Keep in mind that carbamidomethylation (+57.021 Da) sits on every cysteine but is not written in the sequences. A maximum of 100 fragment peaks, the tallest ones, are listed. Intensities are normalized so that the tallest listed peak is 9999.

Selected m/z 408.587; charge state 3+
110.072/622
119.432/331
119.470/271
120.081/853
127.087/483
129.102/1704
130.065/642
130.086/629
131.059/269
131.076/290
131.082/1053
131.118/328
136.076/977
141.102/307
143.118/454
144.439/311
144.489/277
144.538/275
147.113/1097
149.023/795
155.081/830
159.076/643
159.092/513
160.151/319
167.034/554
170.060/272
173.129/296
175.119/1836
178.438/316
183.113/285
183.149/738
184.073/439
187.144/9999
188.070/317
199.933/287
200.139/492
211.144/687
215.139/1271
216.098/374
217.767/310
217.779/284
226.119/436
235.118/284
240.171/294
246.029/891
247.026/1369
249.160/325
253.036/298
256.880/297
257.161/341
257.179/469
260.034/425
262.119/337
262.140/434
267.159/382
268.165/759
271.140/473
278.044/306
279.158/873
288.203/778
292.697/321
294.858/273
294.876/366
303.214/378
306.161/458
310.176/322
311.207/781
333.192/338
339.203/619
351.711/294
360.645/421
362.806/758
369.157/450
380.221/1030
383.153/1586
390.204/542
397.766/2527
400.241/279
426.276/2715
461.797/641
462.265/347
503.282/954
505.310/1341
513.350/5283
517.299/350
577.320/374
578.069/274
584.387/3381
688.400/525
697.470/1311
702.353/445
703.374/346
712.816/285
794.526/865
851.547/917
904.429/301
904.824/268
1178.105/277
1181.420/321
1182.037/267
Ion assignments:
175.119,y1
303.214,y2
513.350,y4
257.179,y4^2
584.387,y5
292.697,y5^2
697.470,y6
794.526,y7
397.766,y7^2
851.547,y8
426.276,y8^2
461.797,y9^2
505.310,y10^2
215.139,b2
200.139,y3-NH3^2
187.144,a2
127.087,int GP-CO
131.082,int SA-CO
155.081,int GP
159.076,int SA
183.149,int PL-CO
211.144,int PL
216.098,int SAG
226.119,int AGP
268.165,int GPL
339.203,int AGPL
Interpretation: TLSAGPLAPIKR (99%)
Modified residues: none
Bonds covered: 9 of 11
Order not shown by the fragments: T1-L2, P9-I10

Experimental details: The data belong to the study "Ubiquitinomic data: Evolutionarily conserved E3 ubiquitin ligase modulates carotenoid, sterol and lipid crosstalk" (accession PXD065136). Material from Phaffia rhodozyma was analysed. Experimental condition: strain: CBS 6938; genotype: wild type; material: cells; time: 12 h culture; extract: K-ε-GG ubiquitin remnant peptide enrichment. The peptides result from digestion with trypsin. How were the spectra acquired? On Q Exactive HF-X, using HCD.